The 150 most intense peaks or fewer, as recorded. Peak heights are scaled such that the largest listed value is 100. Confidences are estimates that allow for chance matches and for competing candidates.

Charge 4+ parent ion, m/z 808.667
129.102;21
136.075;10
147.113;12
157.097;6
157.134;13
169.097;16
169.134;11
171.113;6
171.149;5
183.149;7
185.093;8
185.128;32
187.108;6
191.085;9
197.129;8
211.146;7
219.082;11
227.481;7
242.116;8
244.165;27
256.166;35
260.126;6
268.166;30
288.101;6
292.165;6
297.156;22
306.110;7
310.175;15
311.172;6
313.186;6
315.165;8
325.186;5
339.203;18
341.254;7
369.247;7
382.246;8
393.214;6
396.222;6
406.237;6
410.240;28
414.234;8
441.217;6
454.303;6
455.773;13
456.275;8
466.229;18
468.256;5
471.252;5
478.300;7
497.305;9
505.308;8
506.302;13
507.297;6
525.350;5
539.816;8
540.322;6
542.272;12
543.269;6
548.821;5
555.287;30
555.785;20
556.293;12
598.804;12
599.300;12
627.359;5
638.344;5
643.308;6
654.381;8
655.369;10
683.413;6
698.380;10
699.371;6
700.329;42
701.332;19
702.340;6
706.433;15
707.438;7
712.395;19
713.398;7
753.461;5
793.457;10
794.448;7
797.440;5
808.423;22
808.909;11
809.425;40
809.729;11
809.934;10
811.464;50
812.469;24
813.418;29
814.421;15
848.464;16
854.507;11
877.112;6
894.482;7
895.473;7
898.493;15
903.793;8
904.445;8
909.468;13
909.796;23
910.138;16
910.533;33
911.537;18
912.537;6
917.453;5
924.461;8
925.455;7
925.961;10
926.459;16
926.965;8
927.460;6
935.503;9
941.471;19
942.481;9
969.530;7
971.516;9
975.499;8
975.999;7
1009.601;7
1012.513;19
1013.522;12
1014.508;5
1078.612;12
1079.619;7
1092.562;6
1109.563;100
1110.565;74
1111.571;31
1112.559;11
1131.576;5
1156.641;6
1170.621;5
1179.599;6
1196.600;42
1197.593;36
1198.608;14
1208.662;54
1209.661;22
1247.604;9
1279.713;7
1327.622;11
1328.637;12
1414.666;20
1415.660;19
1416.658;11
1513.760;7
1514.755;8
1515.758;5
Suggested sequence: KYTLPPGVDPTLVSSSLSPEGTLTVEAPLPK + a calcium ion in place of two protons (+37.947 Da) (site open) (prob. 40%) or something else (prob. 60%)
Precursor neutral mass: 3230.639 Da
Fragment assignments: y1-H2O 129.102 | imm(Y) 136.075 | y1 147.113 | y2 244.165 | b2 292.165 | b3 393.214 | y4 454.303 | a4 478.300 | b4 506.302 | y6 654.381 | b16-NH3++ 813.418 | y8 854.507 | y18-NH3++ 917.453 | y18++ 925.961 | y18++ 13C 926.459 | y18++ 13C2 926.965 | y18++ 13C3 927.460 | b9 971.516 | y19++ 975.499 | y19++ 13C 975.999 | y23-H2O++ 1179.599

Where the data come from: Derived from Bos taurus. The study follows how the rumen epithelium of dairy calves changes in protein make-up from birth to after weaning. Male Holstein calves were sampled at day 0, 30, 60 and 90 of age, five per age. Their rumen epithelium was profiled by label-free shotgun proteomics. Experimental condition: strain: Holstein; material: rumen epithelium. Digest: trypsin. Run on Q Exactive HF, fragmented with HCD.